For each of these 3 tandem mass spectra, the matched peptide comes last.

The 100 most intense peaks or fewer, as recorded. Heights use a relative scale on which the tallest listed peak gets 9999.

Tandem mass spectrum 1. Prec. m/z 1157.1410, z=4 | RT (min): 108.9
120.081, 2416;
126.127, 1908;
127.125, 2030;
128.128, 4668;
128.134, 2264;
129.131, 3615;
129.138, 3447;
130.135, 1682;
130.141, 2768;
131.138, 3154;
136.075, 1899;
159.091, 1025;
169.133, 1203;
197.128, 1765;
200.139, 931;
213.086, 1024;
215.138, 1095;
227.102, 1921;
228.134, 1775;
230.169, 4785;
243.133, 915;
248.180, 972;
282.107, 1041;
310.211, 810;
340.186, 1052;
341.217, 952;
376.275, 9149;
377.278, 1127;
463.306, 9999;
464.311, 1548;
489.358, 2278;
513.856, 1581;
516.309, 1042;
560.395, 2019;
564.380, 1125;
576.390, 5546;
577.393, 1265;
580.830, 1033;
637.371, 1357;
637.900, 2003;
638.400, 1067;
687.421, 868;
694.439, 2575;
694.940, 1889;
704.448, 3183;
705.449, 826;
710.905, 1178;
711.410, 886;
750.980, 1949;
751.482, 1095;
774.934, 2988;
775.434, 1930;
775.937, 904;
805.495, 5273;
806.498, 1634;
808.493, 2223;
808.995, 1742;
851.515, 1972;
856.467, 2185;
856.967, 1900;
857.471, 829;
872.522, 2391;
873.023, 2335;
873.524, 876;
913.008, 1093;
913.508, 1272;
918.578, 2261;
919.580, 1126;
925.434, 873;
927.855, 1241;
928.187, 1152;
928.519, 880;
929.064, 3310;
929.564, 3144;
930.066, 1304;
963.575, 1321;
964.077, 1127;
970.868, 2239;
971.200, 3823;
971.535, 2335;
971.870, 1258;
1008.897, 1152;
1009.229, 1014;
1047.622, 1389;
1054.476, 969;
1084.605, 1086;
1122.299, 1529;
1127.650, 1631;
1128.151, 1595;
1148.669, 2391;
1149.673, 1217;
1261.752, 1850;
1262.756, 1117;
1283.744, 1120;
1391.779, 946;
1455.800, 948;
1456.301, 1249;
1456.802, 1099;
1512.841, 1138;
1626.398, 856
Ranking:
1. [TMT6plex]-K[TMT6plex]LTDDELFQYLLQLVQVLK[TMT6plex]YESYLDC[Carbamidomethyl]ELTK[TMT6plex] picked at isotope +1: probable
Peak identities:
120.081  imm F
126.127  tag reporter
127.125  tag reporter
128.128  tag reporter
128.134  tag reporter
129.131  tag reporter
129.138  tag reporter
130.135  tag reporter
130.141  tag reporter
131.138  tag reporter
136.075  imm Y
230.169  cleaved tag
376.275  y1
377.278  y1 M+1
516.309  b5++
580.830  b6++
637.371  b7++
710.905  b8++
711.410  b8++ M+1
774.934  b9++
775.434  b9++ M+1
775.937  b9++ M+2
856.467  b10++
856.967  b10++ M+1
857.471  b10++ M+2
913.008  b11++
913.508  b11++ M+1

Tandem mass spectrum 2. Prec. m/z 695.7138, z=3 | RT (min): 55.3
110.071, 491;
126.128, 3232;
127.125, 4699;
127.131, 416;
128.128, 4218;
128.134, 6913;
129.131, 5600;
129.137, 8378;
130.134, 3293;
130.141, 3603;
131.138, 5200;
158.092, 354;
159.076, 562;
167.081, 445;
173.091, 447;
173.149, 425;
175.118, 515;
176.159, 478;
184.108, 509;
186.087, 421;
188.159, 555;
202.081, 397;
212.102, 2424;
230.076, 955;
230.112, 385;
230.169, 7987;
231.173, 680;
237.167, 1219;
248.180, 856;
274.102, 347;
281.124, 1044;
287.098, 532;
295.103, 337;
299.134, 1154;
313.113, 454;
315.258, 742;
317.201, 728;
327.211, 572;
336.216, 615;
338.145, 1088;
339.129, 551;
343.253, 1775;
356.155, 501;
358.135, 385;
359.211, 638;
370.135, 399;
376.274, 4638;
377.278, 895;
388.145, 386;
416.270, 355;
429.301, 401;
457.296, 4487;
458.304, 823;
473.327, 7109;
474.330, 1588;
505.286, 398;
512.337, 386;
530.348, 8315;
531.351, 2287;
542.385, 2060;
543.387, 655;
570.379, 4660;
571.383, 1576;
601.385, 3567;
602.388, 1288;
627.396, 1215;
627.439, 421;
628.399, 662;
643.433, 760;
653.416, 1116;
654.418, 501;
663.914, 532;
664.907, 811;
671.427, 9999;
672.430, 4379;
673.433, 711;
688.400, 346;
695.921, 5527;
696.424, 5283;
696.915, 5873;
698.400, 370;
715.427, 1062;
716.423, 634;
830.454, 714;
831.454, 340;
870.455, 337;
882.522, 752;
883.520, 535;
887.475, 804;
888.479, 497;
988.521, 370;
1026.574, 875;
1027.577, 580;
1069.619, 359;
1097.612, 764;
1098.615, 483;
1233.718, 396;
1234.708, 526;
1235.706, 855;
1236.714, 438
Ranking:
1. [TMT6plex]-LNITPNSGATGN[Deamidated]NAGPK[TMT6plex]: probable
2. [TMT6plex]-LNITPNSGATGNN[Deamidated]AGPK[TMT6plex]: unlikely
Localization is not certain.
Peak identities (best match):
126.128  tag reporter
127.125  tag reporter
127.131  tag reporter
128.128  tag reporter
128.134  tag reporter
129.131  tag reporter
129.137  tag reporter
130.134  tag reporter
130.141  tag reporter
131.138  tag reporter
158.092  int NA-CO
159.076  int TG
173.091  int AT
184.108  int PN-CO
186.087  int NA
202.081  int NS
212.102  int PN
230.076  int N[Deamidated]N
230.112  int GAT
230.169  cleaved tag
231.173  cleaved tag M+1
237.167  y2++
274.102  int TGN[Deamidated]
281.124  int PNS-H2O
287.098  int GN[Deamidated]N
299.134  int PNS
315.258  a1
343.253  b1
356.155  int PNSG
358.135  int GN[Deamidated]NA
376.274  y1
377.278  y1 M+1
388.145  int TGN[Deamidated]N
429.301  a2
457.296  b2
473.327  y2
474.330  y2 M+1
512.337  y3-H2O
530.348  y3
531.351  y3 M+1
542.385  a3
543.387  a3 M+1
570.379  b3
571.383  b3 M+1
601.385  y4
602.388  y4 M+1
643.433  a4
653.416  b4-H2O
654.418  b4-H2O M+1
671.427  b4
672.430  b4 M+1
673.433  b4 M+2
698.400  y5-NH3
715.427  y5
830.454  y6
831.454  y6 M+1
870.455  y7-NH3
882.522  b6
883.520  b6 M+1
887.475  y7
888.479  y7 M+1
988.521  y8
1026.574  b8
1027.577  b8 M+1
1069.619  a9
1097.612  b9
1098.615  b9 M+1

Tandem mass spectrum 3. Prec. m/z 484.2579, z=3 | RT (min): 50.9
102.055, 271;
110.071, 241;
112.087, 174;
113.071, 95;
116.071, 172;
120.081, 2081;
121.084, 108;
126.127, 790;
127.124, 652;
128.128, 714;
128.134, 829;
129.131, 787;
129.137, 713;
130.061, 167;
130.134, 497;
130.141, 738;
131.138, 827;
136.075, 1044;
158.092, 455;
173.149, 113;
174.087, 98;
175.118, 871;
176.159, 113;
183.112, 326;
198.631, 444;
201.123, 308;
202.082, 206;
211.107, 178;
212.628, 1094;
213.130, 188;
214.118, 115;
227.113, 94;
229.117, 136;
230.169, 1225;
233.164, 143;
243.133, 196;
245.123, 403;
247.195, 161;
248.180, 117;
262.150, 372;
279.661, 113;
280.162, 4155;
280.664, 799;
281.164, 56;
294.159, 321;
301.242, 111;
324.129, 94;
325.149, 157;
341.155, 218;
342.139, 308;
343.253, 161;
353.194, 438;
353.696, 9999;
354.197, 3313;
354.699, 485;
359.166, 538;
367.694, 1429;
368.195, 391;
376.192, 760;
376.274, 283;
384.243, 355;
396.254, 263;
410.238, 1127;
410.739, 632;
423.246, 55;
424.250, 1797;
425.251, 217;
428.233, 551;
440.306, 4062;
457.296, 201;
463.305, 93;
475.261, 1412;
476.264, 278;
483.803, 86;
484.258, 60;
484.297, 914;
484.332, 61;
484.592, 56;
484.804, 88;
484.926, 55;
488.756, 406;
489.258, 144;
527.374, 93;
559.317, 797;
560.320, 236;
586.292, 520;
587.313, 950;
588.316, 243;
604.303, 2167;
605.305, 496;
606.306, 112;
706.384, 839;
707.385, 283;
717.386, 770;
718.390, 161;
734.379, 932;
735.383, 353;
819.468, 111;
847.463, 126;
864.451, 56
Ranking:
1. [TMT6plex]-H[Carbamidomethyl]YFIEVNSR: probable
Peak identities:
102.055  imm E
110.071  imm H
112.087  imm R-NH3
120.081  imm F
121.084  imm F M+1
126.127  tag reporter
127.124  tag reporter
128.128  tag reporter
128.134  tag reporter
129.131  tag reporter
129.137  tag reporter
130.134  tag reporter
130.141  tag reporter
131.138  tag reporter
136.075  imm Y
158.092  y1-NH3
174.087  int NS-CO
175.118  y1
201.123  int EV-CO
202.082  int NS
211.107  int EV-H2O
212.628  b1++
213.130  b1++ M+1
214.118  int VN
229.117  int EV
230.169  cleaved tag
243.133  int IE
245.123  y2-NH3
262.150  y2
294.159  b2++
359.166  y3-NH3
367.694  b3++
368.195  b3++ M+1
376.192  y3
396.254  a1
424.250  b1
425.251  b1 M+1
475.261  y4
476.264  y4 M+1
484.258  precursor+++
484.592  precursor+++ M+1
484.926  precursor+++ M+2
488.756  b5++
489.258  b5++ M+1
559.317  a2
560.320  a2 M+1
586.292  y5-H2O
587.313  b2
588.316  b2 M+1
604.303  y5
605.305  y5 M+1
606.306  y5 M+2
706.384  a3
707.385  a3 M+1
717.386  y6
718.390  y6 M+1
734.379  b3
735.383  b3 M+1
819.468  a4
847.463  b4
864.451  y7

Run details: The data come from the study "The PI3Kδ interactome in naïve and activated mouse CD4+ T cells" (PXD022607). Taxon: Mus musculus. Sample details: material: CD4+ T cell blasts; extract: streptavidin affinity purification; mixed: p110δ-AviTag vs control pull-down, unstimulated vs TCR-stimulated. Proteins were digested with trypsin. Measured on Q Exactive Plus (HCD).